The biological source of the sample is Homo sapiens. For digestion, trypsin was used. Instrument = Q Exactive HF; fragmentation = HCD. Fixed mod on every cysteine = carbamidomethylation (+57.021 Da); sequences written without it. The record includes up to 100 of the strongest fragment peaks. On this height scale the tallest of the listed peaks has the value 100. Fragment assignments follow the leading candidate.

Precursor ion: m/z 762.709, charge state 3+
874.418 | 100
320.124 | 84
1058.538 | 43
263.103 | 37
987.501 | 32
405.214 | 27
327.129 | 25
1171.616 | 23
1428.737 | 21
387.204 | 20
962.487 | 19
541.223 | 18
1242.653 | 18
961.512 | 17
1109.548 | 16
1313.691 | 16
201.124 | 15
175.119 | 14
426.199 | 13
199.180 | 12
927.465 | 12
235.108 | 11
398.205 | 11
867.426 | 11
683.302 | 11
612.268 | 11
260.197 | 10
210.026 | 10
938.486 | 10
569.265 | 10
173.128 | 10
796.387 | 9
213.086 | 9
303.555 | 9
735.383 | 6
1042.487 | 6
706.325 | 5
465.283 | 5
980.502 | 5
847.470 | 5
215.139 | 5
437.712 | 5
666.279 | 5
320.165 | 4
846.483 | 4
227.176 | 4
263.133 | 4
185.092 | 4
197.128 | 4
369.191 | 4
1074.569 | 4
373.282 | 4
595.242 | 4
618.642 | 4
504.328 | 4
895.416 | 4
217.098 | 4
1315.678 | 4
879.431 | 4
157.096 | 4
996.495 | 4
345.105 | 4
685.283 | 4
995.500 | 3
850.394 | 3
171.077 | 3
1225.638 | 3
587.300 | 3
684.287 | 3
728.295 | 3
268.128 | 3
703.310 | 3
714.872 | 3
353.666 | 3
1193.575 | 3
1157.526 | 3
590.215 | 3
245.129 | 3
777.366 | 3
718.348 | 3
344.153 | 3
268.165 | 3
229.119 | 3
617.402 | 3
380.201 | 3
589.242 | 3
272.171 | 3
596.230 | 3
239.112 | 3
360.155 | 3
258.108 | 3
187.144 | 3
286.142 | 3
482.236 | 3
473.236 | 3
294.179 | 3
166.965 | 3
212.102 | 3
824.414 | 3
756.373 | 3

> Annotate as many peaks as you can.
175.119: y1, 482.236: y4, 569.265: y5, 706.325: y6, 353.666: y6++, 777.366: y7, 874.418: y8, 437.712: y8++, 987.501: y9, 1058.538: y10, 1171.616: y11, 1242.653: y12, 1313.691: y13, 1428.737: y14, 714.872: y14++, 927.465: y18++, 263.103: b2, 320.124: b3, 1225.638: y12-NH3, 235.108: a2, 185.092: internal-PD-CO, 213.086: internal-PD, 258.108: internal-DAA, 268.165: internal-GIP, 286.142: internal-DGI, 327.129: internal-PDN, 426.199: internal-PDNV, 541.223: internal-PDNVD

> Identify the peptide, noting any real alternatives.
1) FDGIPDNVDAALALPAHSYSGR (99%)